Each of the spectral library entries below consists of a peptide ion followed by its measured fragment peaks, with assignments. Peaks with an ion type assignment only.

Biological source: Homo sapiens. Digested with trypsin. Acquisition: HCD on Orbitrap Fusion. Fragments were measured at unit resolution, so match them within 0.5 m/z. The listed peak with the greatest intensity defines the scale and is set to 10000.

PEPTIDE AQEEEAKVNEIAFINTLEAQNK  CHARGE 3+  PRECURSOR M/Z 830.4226
> 129.1 3800 [y1-H2O]
> 200.1 6354 [b2]
> 244.1 2576 [y2-NH3]
> 261.1 2557 [y2]
> 329.2 2781 [b3]
> 389.3 2845 [y3]
> 458.2 2473 [b4]
> 460.3 4697 [y4]
> 589.3 4502 [y5]
> 702.5 3579 [y6]
> 803.5 4548 [y7]
> 885.6 3340 [b8 or b16-H2O 2+]
> 900.4 3385 [y8-NH3]
> 917.5 10000 [y8]
> 918.5 5875 [y8 M+1]
> 1015.6 2797 [b18 2+]
> 1030.6 4596 [y9]
> 1031.6 2588 [y9 M+1]
> 1128.6 4784 [b10]
> 1129.6 3922 [b10 M+1]
> 1177.7 3901 [y10]
> 1178.7 3560 [y10 M+1]
> 1248.7 2911 [y11]
> 1249.7 2444 [y11 M+1]
Est. probability: 99%